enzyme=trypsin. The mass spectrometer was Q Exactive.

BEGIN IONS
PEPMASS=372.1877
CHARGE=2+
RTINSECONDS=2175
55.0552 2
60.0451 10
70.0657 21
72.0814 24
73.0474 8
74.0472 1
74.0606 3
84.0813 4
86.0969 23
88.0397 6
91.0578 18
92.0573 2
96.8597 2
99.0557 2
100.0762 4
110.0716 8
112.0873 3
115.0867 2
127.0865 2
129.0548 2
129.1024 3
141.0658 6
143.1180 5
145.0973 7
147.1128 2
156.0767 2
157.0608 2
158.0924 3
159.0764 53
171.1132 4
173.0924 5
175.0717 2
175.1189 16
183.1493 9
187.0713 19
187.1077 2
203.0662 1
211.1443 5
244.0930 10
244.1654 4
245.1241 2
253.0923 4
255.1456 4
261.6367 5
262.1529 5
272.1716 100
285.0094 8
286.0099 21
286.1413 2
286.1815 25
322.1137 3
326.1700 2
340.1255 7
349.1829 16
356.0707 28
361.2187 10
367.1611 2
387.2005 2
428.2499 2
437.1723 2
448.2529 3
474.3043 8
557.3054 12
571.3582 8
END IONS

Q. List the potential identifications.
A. DAGLDPR (confident, 99%)

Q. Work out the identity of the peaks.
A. 175.12 [y1], 272.17 [y2], 387.20 [y3], 557.31 [y5], 187.07 [b2], 244.09 [b3], 158.09 [y1-NH3], 255.15 [y2-NH3], 88.04 [a1], 159.08 [a2], 143.12 [int GL-CO], 171.11 [int GL], 286.14 [int GLD], 326.17 [int LDP], 70.07 [immonium P], 86.10 [immonium L/I], 112.09 [immonium R-NH3]

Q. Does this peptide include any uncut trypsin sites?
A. None were missed.

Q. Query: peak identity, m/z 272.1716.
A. m/z 272.1716, ion y2, the last 2 residues (PR), charge 1+.

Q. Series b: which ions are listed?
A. b2 and b3.

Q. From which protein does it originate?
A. Phthiocerol/phthiodiolone dimycocerosyl transferase (PA3329, Q9HYR6), residues 63 to 69 (shared; other genes: 1).